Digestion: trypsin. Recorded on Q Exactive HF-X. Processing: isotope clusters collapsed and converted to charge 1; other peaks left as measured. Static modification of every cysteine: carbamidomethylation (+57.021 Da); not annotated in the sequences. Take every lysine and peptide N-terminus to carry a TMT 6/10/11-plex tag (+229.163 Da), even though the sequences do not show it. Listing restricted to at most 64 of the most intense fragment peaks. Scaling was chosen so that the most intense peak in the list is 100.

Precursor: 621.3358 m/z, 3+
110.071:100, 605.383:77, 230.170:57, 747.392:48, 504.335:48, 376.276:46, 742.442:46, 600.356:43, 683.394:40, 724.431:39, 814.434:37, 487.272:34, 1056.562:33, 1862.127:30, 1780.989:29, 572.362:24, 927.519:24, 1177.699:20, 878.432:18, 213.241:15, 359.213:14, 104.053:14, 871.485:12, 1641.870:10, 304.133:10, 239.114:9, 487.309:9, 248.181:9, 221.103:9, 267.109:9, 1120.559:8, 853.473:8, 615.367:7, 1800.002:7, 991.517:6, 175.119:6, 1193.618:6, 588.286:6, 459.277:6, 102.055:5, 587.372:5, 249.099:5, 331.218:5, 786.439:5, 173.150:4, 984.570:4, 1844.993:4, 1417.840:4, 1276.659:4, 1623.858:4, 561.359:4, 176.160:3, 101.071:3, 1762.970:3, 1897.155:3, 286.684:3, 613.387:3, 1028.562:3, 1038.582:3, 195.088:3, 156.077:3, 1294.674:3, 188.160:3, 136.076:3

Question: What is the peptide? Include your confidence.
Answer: EQIM[+15.9949]MLEHTQK
Est. probability: 99%
Also possible: nothing close

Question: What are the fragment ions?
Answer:
  101.07 immonium Q
  102.06 immonium E
  104.05 immonium M
  110.07 immonium H
  221.10 int. HT-H2O
  230.17 whole tag
  239.11 int. HT
  249.10 int. EH-H2O
  267.11 int. EH
  331.22 a1
  359.21 b1
  376.28 y1
  459.28 a2
  487.27 b2
  487.31 y2-NH3
  504.34 y2
  572.36 a3
  587.37 y3-H2O
  600.36 b3
  605.38 y3
  683.39 b4-CH4SO
  724.43 y4-H2O
  742.44 y4
  747.39 b4
  814.43 b5-CH4SO
  853.47 y5-H2O
  871.49 y5
  878.43 b5
  927.52 b6-CH4SO
  984.57 y6
  991.52 b6
  1056.56 b7-CH4SO
  1120.56 b7
  1193.62 b8-CH4SO
  1294.67 b9-CH4SO

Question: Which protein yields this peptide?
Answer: Guanylate-binding protein 6 (GBP6, Q6ZN66), residues 544 to 554.

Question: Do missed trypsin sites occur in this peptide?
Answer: Zero.

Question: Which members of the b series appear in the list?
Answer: b1, b2, b3, b4, b5, b6 and b7.